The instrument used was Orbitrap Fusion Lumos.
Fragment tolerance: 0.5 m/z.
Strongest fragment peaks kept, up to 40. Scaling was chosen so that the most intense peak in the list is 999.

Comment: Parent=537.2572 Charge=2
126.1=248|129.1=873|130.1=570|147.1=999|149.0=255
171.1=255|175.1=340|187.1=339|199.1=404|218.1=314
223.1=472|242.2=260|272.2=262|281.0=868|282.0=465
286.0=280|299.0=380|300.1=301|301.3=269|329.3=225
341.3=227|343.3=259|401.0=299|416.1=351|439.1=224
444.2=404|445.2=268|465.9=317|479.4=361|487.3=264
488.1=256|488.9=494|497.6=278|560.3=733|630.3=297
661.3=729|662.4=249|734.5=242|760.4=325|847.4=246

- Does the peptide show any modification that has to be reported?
  Yes, the peptide bears phosphorylation on S7.

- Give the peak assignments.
  147.1  y1
218.1  y2
242.2  b2
329.3  b3
416.1  b4
487.3  b5
129.1  y1-H2O
272.2  y3-NH3
439.1  y4-NH3
560.3  y6-H3PO4
734.5  y8-H3PO4
847.4  y9-H3PO4

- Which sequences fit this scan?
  {"KLSSAMS(+79.97)AAK": 0.90, "KLSS(+79.97)AMSAAK": 0.10}
Localization is not certain.

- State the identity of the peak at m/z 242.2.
  The ion observed at m/z 242.2 is b2. It represents the first 2 residues (KL), charge 1+.